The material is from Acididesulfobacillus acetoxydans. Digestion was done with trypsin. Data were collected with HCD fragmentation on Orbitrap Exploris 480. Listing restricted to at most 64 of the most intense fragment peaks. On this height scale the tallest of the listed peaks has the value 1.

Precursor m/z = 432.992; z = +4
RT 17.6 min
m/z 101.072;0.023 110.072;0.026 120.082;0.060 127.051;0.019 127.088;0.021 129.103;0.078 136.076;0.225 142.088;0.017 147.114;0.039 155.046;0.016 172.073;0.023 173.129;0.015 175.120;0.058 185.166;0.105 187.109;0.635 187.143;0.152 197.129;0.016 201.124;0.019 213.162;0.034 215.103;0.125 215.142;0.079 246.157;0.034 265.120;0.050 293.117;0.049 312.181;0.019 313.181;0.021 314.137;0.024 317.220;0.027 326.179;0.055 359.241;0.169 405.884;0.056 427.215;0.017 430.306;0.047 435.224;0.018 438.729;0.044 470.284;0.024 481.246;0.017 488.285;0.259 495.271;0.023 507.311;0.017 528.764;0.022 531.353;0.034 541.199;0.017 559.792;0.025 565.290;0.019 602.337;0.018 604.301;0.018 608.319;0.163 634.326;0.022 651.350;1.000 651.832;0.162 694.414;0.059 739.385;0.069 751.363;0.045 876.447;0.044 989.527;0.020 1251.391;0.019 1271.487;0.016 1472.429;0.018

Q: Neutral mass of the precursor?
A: Using (m/z − 1.00728) × 4, the mass is 1727.939 Da.

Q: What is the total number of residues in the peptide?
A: Residues: 15.

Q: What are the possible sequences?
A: VITLSPELHHEQIGR
Match probability: 99%
Not ruled out: none found

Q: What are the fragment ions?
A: Q immonium = 101.072 | H immonium = 110.072 | y1 = 175.120 | a2 = 185.166 | b2 = 213.162 | y10(3+) = 405.884 | y7(2+) = 438.729 | y8(2+) = 495.271 | y9(2+) = 559.792 | y5 = 602.337 | y10(2+) = 608.319 | y11(2+) = 651.832 | y6 = 739.385 | y7 = 876.447 | y8 = 989.527
Likely interfering peptide: GNYTLGLK, 2+, precursor 433.24. Ions: y1 = 147.114 | b2 = 172.073 | y3 = 317.220 | y4 = 430.306 | y5 = 531.353 | y6 = 694.414